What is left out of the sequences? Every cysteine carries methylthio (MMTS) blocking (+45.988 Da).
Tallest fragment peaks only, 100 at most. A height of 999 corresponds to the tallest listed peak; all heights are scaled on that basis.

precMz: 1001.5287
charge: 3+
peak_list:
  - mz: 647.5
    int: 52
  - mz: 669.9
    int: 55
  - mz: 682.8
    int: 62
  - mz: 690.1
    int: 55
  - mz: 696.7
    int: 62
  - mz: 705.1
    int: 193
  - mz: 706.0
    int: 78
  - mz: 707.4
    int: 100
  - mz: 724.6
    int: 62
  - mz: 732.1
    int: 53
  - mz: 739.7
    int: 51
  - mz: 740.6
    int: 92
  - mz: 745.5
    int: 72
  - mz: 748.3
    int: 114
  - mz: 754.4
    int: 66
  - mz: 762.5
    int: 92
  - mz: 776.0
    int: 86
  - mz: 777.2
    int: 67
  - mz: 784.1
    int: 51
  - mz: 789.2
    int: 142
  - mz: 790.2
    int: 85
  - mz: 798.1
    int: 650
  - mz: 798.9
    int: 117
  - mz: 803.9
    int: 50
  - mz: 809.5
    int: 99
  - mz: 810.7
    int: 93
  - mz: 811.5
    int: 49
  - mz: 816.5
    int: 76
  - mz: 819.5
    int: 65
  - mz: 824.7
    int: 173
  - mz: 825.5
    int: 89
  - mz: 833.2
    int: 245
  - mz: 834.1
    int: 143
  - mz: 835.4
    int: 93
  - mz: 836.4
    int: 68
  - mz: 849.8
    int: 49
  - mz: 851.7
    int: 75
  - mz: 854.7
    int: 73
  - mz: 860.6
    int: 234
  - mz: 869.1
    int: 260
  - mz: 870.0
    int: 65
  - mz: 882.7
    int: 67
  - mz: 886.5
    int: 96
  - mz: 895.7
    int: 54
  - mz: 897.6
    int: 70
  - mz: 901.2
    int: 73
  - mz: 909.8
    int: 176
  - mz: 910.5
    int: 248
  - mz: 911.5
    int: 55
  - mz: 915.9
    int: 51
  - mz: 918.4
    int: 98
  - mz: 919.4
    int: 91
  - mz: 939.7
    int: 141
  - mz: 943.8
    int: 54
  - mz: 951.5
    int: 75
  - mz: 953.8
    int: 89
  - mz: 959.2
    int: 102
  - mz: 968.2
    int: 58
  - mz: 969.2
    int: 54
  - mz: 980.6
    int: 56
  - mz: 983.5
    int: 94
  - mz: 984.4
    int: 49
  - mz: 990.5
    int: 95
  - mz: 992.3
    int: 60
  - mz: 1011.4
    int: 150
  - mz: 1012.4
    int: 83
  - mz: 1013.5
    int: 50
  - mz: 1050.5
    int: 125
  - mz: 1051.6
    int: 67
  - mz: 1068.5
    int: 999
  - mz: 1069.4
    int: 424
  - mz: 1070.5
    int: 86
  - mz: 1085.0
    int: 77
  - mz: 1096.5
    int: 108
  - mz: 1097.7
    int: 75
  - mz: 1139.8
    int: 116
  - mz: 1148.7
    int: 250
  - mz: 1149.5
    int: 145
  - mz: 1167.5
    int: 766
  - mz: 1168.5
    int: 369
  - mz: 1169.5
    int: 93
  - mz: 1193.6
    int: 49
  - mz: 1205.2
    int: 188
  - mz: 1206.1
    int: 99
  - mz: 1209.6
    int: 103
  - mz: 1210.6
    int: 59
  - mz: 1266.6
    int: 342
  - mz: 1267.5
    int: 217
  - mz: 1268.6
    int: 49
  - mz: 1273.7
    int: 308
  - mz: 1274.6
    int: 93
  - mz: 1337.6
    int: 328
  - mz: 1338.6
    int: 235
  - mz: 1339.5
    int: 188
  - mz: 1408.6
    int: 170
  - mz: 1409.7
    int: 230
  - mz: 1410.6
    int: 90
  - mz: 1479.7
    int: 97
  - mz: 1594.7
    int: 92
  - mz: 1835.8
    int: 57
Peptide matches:
* VSAAQHIQNFLEANAAAVVGTTYEELKK, probability 99%
Modifications: none | Chemical formula: C133H212N36O43 | Calculated monoisotopic mass: 3001.5509 Da | Precursor error: +4.5 ppm | Bond coverage: 17 of 27 | Organism: Bemisia tabaci | Observed mass: 3001.564 Da | Order not fixed by the main ion series: V1-S2, A3-Q5, N9-F10, E12-A13, Y23-K28
Peak identities:
  1068.5 y9
  1167.5 y10
  798.1 b15^2
  1069.4 y9 isotope
  1168.5 y10 isotope
  1266.6 y11
  1337.6 y12
  1273.7 y23^2
  869.1 b17^2
  1148.7 y21^2
  910.5 y7
  833.2 b16^2 or y16^2
  1409.7 b13
  1267.5 y11 isotope
  705.1 y13^2 or b13^2
  1205.2 y22^2
  1408.6 y13
  1011.4 y8
  939.7 y26^3
  1050.5 y9-H2O
  1096.5 b10
  1209.6 b11
  707.4 b7
  809.5 y6
  918.4 b18^2
  1479.7 y14
  835.4 b8
  740.6 y14^2
  1594.7 b15
  762.5 b14^2
  1410.6 b13 isotope
  953.8 y18^2
  1012.4 y8 isotope
  897.6 y17^2
  1051.6 y9-H2O isotope
  1210.6 b11 isotope
  1835.8 b18
  911.5 y7 isotope

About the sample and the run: Species of origin: Bemisia tabaci. Sample conditions: material: whole adult insects; medium: cotton seedlings. Proteins were proteolysed with trypsin. Measurements were performed with LTQ Orbitrap Velos as the instrument. The fragment scans are low resolution (about ±0.5 m/z).